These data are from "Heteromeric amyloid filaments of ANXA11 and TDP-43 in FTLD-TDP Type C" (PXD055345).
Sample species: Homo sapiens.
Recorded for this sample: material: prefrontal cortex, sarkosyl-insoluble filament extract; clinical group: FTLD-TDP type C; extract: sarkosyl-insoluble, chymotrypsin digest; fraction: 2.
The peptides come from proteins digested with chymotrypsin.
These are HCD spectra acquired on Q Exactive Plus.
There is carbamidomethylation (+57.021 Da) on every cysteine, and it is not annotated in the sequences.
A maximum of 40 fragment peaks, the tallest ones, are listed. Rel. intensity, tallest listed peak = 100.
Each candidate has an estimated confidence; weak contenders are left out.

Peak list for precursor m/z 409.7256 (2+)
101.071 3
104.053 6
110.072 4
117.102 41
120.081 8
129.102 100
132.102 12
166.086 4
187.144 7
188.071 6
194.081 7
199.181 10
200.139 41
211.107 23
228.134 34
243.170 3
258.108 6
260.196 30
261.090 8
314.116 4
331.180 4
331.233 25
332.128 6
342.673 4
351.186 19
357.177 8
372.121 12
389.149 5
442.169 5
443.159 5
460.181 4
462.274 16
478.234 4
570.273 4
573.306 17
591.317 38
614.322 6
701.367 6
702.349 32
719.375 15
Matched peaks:
132.102  y(1)
260.196  y(2)
331.233  y(3)
462.274  y(4)
591.317  y(5)
719.375  y(6)
228.134  b(2)
357.177  b(3)
243.170  y(2)-NH3
573.306  y(5)-H2O
701.367  y(6)-H2O
702.349  y(6)-NH3
351.186  y(6)-H2O²⁺
211.107  b(2)-NH3
200.139  a(2)
258.108  internal QE
261.090  internal EM
314.116  internal EMA-H2O
331.180  internal MAK
332.128  internal EMA
389.149  internal QEM
101.071  immonium Q
104.053  immonium M
Sequence: VQEMAKL 99%
Modified residues: none | Chemical formula: C35H63N9O11S | Calculated mass: 817.4368 Da | Error: -0.2 ppm | Share of listed intensity explained: 61% | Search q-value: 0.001 | Stretches of unproven order: none